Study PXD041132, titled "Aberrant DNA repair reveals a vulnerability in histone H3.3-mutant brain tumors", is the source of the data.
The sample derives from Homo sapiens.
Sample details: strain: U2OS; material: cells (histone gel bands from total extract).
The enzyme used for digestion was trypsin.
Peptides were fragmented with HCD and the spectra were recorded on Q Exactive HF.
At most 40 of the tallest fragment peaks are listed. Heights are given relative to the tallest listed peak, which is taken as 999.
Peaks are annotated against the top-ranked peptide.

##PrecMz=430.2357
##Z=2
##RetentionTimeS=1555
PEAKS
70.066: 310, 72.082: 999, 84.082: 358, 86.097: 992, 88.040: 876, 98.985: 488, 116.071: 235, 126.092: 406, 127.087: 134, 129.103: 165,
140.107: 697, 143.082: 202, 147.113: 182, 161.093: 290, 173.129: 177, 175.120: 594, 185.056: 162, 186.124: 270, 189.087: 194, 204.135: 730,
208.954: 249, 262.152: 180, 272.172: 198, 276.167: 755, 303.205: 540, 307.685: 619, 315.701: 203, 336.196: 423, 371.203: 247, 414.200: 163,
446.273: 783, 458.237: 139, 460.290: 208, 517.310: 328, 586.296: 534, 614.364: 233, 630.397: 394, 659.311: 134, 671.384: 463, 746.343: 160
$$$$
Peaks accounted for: y1 +R = 175.12 | y2 +S = 262.15 | y3 +K[+56.0262] = 446.27 | y4 +A = 517.31 | y5 +P = 614.36 | y5++ = 307.69 | y6 +G = 671.38 | y6++ = 336.20 | b2 +ST = 189.09 | b5 +GPA = 414.20 | a2 = 161.09 | Imm-P = 70.07
Likeliest peptide: STGPAK[+56.0262]SR
Confidence: high, 90%
Modified residues: propionylation on K6
Mass error: +1.1 ppm
Explained intensity: 30%
Cleavages seen: 6 of 7
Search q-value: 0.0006
Source protein: Transcription intermediary factor 1-beta (TRIM28, Q13263)
Residues: 194-201
Measured neutral mass: 858.457 Da